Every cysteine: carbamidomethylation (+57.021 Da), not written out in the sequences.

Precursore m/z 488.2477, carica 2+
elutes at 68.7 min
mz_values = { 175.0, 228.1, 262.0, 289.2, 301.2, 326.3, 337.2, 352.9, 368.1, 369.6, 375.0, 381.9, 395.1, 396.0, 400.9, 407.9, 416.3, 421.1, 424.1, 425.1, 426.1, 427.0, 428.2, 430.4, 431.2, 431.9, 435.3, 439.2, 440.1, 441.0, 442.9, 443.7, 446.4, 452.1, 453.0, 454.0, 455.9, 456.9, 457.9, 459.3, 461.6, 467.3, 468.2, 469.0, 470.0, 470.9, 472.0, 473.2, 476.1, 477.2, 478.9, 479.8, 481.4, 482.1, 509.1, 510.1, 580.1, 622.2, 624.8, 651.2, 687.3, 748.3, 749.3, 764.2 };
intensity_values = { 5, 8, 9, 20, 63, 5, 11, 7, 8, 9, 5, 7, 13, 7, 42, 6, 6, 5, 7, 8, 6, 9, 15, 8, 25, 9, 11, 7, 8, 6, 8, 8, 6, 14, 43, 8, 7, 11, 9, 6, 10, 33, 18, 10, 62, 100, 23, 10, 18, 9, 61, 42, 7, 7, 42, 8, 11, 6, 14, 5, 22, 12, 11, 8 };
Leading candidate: [-17.0265]-QELIGYGGR (0.98)
Calculated monoisotopic mass: 974.4821 Da | Precursor mass error: -1.3 ppm | Cleavages seen: 5 of 8 | Neutral mass: 974.481 Da
Fragment annotation:
| m/z | ion |
|---|---|
| 175.0 | y1 |
| 289.2 | y3 |
| 452.1 | y4 |
| 509.1 | y5 |
| 622.2 | y6 |
| 467.3 | b4 |
| 687.3 | b6 |
| 337.2 | b3-NH3 |
| 478.9 | parent-H2O²⁺ |
| 510.1 | y5+i |

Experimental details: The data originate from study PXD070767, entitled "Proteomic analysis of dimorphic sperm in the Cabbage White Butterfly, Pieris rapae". The sample originates from Pieris rapae rapae. Sample details: health: wild-caught adult male. Enzyme used for proteolysis: trypsin. Run on Orbitrap Fusion Lumos, fragmented with CID. Fragments were measured at unit resolution, so match them within 0.5 m/z.